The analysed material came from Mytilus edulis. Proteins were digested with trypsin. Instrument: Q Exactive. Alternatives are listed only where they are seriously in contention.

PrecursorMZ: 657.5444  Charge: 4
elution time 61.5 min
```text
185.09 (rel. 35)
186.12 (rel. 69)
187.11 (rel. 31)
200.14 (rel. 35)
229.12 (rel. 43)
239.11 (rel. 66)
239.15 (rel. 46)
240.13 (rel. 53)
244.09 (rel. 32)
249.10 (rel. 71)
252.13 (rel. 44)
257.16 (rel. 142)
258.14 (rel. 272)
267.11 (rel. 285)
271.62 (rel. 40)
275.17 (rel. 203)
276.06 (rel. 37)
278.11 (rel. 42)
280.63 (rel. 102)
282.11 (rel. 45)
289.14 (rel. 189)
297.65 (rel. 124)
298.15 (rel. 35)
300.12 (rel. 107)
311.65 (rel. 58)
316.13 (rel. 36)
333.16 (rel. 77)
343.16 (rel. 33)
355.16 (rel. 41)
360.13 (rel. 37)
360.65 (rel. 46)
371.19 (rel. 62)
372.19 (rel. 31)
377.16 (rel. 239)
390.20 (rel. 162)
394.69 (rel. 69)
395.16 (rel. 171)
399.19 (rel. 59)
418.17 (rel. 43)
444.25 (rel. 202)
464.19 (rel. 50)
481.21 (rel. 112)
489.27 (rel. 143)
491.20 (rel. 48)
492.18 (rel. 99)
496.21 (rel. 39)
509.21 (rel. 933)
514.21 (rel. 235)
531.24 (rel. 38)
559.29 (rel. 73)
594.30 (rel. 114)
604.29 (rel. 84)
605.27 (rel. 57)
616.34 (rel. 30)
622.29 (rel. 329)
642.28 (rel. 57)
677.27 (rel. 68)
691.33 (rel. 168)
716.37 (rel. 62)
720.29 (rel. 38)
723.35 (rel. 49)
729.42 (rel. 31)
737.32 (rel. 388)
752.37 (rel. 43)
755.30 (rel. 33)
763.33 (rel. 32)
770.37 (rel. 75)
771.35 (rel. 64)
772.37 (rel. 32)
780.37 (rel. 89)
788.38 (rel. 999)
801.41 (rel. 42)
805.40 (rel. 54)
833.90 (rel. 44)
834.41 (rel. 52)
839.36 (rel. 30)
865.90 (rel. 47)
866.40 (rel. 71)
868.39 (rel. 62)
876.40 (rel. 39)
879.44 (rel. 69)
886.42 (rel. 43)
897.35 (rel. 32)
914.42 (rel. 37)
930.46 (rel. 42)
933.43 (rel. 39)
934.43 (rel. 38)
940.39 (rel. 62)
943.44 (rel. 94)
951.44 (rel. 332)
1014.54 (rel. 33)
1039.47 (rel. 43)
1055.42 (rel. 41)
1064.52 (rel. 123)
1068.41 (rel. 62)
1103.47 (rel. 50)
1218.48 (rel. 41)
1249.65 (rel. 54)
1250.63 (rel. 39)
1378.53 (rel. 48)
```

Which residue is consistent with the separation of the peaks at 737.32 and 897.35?
That is a gap of 160.03, so it matches cysteine (C) with carbamidomethylation (residue mass 160.03).

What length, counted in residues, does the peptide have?
22 residues long.

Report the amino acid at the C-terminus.
K, lysine.

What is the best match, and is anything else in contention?
HEQNIDC[Carbamidomethyl]GGGYM[Oxidation]K[Carbamidomethyl]LYPSDVDQK
Certainty: 90%
Other contenders: none found

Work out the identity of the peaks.
* 185.09 = int(PS)
* 229.12 = int(ID)
* 239.11 = a2+
* 244.09 = int(DQ)
* 249.10 = b2-H2O+
* 257.16 = y2-H2O+
* 258.14 = y2-NH3+
* 267.11 = b2+
* 275.17 = y2+
* 276.06 = int(DC[Carbamidomethyl])
* 278.11 = int(GGY)
* 282.11 = int(PSD-H2O)
* 300.12 = int(PSD)
* 311.65 = b5++
* 333.16 = int(M[Oxidation]K[Carbamidomethyl])
* 343.16 = int(NID)
* 360.65 = b6-NH3++
* 372.19 = y3-H2O+
* 377.16 = b3-H2O+
* 390.20 = y3+
* 394.69 = y7++
* 395.16 = b3+
* 399.19 = int(PSDV)
* 481.21 = a4+
* 489.27 = y4+
* 491.20 = b4-H2O+
* 492.18 = b4-NH3+
* 509.21 = b4+
* 514.21 = int(PSDVD)
* 594.30 = a5+
* 604.29 = y5+
* 622.29 = b5+
* 691.33 = y6+
* 720.29 = b6-NH3+
* 737.32 = b6+
* 770.37 = y7-H2O+
* 771.35 = y7-NH3+
* 780.37 = y12++
* 788.38 = y7+
* 833.90 = y15-CH4SO++
* 834.41 = y15-CH4SO++ 13C
* 865.90 = y15++
* 866.40 = y15++ 13C
* 897.35 = b7+
* 933.43 = y8-H2O+
* 951.44 = y8+
* 1064.52 = y9+
* 1068.41 = b10+
* 1249.65 = y10+

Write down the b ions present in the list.
b2, b3, b4, b5, b6, b7 and b10.

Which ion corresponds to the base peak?
m/z 788.38 is y7+: the last 7 residues (PSDVDQK), charge 1+.